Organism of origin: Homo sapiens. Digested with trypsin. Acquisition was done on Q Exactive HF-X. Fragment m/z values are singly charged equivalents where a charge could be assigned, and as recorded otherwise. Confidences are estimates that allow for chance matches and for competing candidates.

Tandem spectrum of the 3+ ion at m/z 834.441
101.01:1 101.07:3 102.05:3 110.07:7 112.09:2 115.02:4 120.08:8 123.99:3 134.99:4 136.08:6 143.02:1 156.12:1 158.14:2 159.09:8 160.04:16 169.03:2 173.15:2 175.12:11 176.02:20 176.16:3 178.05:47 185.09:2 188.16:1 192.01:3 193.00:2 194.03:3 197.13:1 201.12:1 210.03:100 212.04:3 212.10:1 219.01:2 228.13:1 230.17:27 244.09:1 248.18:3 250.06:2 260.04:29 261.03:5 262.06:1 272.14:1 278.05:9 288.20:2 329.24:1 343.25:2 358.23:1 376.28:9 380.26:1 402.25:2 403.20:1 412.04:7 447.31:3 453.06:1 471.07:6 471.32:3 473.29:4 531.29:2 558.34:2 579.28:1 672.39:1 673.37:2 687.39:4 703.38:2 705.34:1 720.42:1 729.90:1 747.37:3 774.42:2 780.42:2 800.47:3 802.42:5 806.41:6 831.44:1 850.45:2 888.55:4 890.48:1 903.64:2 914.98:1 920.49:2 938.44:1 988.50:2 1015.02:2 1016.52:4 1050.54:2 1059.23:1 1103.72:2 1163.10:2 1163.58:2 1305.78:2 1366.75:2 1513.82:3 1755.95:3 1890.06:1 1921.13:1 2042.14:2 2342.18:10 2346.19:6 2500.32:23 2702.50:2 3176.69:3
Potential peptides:
  K(tmt)DAEEWFFTK(tmt)TEELNR [85%]
Elemental formula: C108[13C]8H175N25[15N]2O34 | Calculated mass: 2500.3004 Da | Share of listed intensity explained: 17% | Bonds covered: 8 of 15 | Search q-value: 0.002 | Source protein: Keratin, type I cytoskeletal 14 (KRT14, P02533) | Protein positions: 300-315 | Taxon: Homo sapiens | Measured neutral mass: 2500.301 Da
Annotated peaks:
y1	175.12
y3	402.25
y4	531.29
y9	1366.75
y10	1513.82
y11 2+	850.45
y12 2+	914.98
y14 2+	1015.02
b2	473.29
b4	673.37
b5	802.42
b6	988.50
b13 2+	1050.54
y2-NH3	272.14
a5	774.42
imm(E)	102.05
imm(R-NH3)	112.09
imm(F)	120.08
imm(W)	159.09
whole tag	230.17